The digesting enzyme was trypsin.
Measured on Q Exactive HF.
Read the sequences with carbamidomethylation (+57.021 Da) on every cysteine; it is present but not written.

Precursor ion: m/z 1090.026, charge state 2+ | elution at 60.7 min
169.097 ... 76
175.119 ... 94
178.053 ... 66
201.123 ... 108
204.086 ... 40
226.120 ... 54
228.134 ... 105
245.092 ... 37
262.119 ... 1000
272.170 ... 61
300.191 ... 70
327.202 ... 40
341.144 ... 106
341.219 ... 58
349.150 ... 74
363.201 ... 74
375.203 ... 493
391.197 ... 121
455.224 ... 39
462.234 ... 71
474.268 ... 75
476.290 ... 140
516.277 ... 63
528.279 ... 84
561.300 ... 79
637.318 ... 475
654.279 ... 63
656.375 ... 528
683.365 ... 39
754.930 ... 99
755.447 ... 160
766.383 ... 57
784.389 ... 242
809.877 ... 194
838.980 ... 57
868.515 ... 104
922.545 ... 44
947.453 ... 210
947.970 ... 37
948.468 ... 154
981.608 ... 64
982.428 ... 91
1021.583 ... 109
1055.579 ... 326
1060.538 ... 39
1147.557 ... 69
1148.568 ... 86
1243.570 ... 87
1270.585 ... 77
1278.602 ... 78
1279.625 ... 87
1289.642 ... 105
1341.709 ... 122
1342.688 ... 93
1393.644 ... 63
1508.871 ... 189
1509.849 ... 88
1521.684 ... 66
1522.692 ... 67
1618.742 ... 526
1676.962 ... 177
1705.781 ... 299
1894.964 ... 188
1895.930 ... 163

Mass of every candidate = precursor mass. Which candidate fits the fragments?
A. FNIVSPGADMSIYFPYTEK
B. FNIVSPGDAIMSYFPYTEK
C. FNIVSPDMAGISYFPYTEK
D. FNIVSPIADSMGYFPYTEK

Best fit: A

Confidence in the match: 99%
Interpreted peaks: 637.32 [y5+], 784.39 [y6+], 947.45 [y7+], 1060.54 [y8+], 1147.56 [y9+], 1278.60 [y10+], 1393.64 [y11+], 1521.68 [y13+], 1618.74 [y14+], 809.88 [y14++], 1705.78 [y15+], 262.12 [b2+], 375.20 [b3+], 474.27 [b4+], 561.30 [b5+], 766.38 [y6-H2O+], 245.09 [b2-NH3+], 201.12 [internal SI], 226.12 [internal PGA], 228.13 [internal NI], 300.19 [internal IVS], 327.20 [internal NIV], 341.14 [internal PGAD], 1148.57 [y9+ isotope], 1522.69 [y13+ isotope]